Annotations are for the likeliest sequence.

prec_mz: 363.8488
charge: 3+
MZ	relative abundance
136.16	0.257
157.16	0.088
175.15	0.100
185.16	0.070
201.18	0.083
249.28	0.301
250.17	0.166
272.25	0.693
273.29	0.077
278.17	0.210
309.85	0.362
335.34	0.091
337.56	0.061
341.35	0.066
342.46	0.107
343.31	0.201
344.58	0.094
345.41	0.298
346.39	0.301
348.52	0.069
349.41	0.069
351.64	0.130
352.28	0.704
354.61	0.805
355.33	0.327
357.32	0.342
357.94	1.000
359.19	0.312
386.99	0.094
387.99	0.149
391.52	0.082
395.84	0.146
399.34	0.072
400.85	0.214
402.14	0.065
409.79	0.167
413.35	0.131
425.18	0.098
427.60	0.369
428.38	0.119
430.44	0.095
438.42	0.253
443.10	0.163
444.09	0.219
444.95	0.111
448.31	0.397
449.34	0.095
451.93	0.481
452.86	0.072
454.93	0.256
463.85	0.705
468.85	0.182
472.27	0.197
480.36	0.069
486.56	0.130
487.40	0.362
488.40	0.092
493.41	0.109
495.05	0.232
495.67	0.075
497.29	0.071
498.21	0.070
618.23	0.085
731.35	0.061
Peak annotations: Y immonium 136.16, y1-H2O 157.16, y1 175.15, y2 272.25, b5^2+ 309.85, y6^2+ 344.58, parent-H2O^3+ 357.94, b7-H2O^2+ 400.85, b3 402.14, b7^2+ 409.79, y7^2+ 413.35, y8^2+ 463.85, y4 472.27, b5 618.23, b6 731.35
Rank 1: YTHTDLSPR
Confidence: near certain
Formula: C47H72N14O16; Calculated mass: 1088.5251 Da; Precursor error: -0.5 ppm; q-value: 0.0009; Observed mass: 1088.525 Da; Order not fixed by the main ion series: T4-D5

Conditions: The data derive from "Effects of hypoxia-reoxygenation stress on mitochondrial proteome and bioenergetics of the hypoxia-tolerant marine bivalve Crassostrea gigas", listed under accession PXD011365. Species of origin: Magallana gigas. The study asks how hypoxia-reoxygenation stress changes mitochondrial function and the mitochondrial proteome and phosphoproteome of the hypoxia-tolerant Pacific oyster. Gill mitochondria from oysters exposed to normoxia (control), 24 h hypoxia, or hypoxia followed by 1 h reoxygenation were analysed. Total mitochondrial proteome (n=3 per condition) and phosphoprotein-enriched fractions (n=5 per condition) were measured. The sample: material: gill mitochondria; extract: phosphoprotein-enriched mitochondrial proteins. Protease for the digest: trypsin. MS2 resolution: low (0.5 m/z tolerance).